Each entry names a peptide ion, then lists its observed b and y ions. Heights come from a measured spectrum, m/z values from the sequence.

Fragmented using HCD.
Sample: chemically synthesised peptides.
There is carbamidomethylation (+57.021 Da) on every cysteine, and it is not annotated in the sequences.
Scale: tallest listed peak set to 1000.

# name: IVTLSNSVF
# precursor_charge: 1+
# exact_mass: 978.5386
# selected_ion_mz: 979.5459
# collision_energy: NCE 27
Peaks
213.160 [381] "b(2)"
265.155 [99] "y(2)"
314.207 [975] "b(3)"
427.292 [320] "b(4)"
466.230 [163] "y(4)"
514.324 [428] "b(5)"
553.262 [197] "y(5)"
628.366 [255] "b(6)"
666.346 [273] "y(6)"
715.398 [1000] "b(7)"
767.393 [230] "y(7)"
814.467 [233] "b(8)"
END

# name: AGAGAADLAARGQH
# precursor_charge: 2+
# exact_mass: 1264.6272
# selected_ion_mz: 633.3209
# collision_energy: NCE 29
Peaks
129.066 [167] "b(2)"
156.077 [1000] "y(1)"
200.103 [218] "b(3)"
257.124 [482] "b(4)"
284.135 [38] "y(2)"
328.162 [623] "b(5)"
341.157 [162] "y(3)"
376.712 [55] "y(7) 2+"
399.199 [213] "b(6)"
434.225 [59] "y(8) 2+"
463.246 [5] "b(11) 2+"
469.744 [222] "y(9) 2+"
491.757 [5] "b(12) 2+"
497.258 [162] "y(4)"
505.262 [218] "y(10) 2+"
514.226 [226] "b(7)"
533.773 [643] "y(11) 2+"
555.786 [36] "b(13) 2+"
568.295 [450] "y(5)"
569.292 [520] "y(12) 2+"
597.802 [348] "y(13) 2+"
627.310 [107] "b(8)"
639.332 [771] "y(6)"
698.347 [52] "b(9)"
752.416 [499] "y(7)"
769.384 [15] "b(10)"
867.443 [687] "y(8)"
925.485 [88] "b(11)"
938.480 [732] "y(9)"
982.506 [65] "b(12)"
1009.517 [156] "y(10)"
1066.539 [152] "y(11)"
1110.565 [399] "b(13)"
1137.576 [21] "y(12)"
1194.597 [8] "y(13)"
END

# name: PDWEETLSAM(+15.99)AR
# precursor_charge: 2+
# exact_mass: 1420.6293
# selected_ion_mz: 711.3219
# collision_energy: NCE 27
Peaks
175.119 [62] "y(1)"
213.087 [656] "b(2)"
246.156 [71] "y(2)"
393.191 [114] "y(3)"
399.166 [479] "b(3)"
464.229 [281] "y(4)"
528.209 [560] "b(4)"
551.261 [921] "y(5)"
605.282 [166] "y(10) 2+"
657.251 [415] "b(5)"
664.345 [546] "y(6)"
758.299 [213] "b(6)"
765.392 [820] "y(7)"
871.383 [130] "b(7)"
894.435 [1000] "y(8)"
958.415 [61] "b(8)"
1023.478 [605] "y(9)"
1209.557 [435] "y(10)"
1324.584 [223] "y(11)"
END

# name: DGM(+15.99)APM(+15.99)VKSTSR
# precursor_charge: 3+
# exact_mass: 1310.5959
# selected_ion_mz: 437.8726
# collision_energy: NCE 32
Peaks
173.056 [130] "b(2)"
175.119 [138] "y(1)"
262.151 [46] "y(2)"
289.666 [55] "y(5) 2+"
320.091 [118] "b(3)"
363.199 [100] "y(3)"
412.718 [151] "y(7) 2+"
450.231 [523] "y(4)"
461.245 [1000] "y(8) 2+"
496.763 [525] "y(9) 2+"
570.281 [46] "y(10) 2+"
578.326 [224] "y(5)"
598.792 [70] "y(11) 2+"
677.394 [184] "y(6)"
824.429 [54] "y(7)"
921.482 [84] "y(8)"
END

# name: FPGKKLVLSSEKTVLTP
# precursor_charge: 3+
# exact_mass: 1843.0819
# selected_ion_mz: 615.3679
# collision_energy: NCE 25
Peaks
116.071 [667] "y(1)"
217.118 [190] "y(2)"
245.128 [18] "b(2)"
385.750 [15] "b(7) 2+"
442.292 [55] "b(8) 2+"
485.808 [31] "b(9) 2+"
529.324 [7] "b(10) 2+"
530.318 [11] "y(5)"
558.340 [8] "b(5)"
593.845 [17] "b(11) 2+"
657.893 [15] "b(12) 2+"
658.413 [12] "y(6)"
708.417 [34] "b(13) 2+"
757.951 [61] "b(14) 2+"
770.492 [28] "b(7)"
800.488 [36] "y(15) 2+"
814.493 [301] "b(15) 2+"
849.014 [9] "y(16) 2+"
865.017 [1000] "b(16) 2+"
874.488 [19] "y(8)"
883.576 [30] "b(8)"
961.520 [20] "y(9)"
970.608 [12] "b(9)"
1186.683 [9] "b(11)"
END

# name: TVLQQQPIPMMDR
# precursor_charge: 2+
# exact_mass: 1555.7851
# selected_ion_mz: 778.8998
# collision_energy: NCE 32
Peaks
175.119 [273] "y(1)"
201.123 [364] "b(2)"
290.146 [31] "y(2)"
314.207 [94] "b(3)"
421.186 [26] "y(3)"
442.266 [85] "b(4)"
552.227 [28] "y(4)"
649.280 [557] "y(5)"
698.383 [35] "b(6)"
762.364 [52] "y(6)"
859.416 [1000] "y(7)"
987.475 [181] "y(8)"
1115.534 [231] "y(9)"
1243.592 [119] "y(10)"
1356.676 [50] "y(11)"
END

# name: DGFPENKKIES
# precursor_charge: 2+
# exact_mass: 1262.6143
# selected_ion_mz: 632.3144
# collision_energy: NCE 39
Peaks
106.050 [267] "y(1)"
173.056 [317] "b(2)"
235.092 [97] "y(2)"
320.124 [225] "b(3)"
348.177 [40] "y(3)"
359.708 [31] "y(6) 2+"
417.177 [33] "b(4)"
424.230 [43] "y(7) 2+"
472.756 [1000] "y(8) 2+"
476.271 [414] "y(4)"
515.272 [39] "b(9) 2+"
579.793 [29] "b(10) 2+"
604.366 [219] "y(5)"
718.409 [269] "y(6)"
847.452 [211] "y(7)"
916.452 [67] "b(8)"
944.505 [370] "y(8)"
1029.536 [32] "b(9)"
END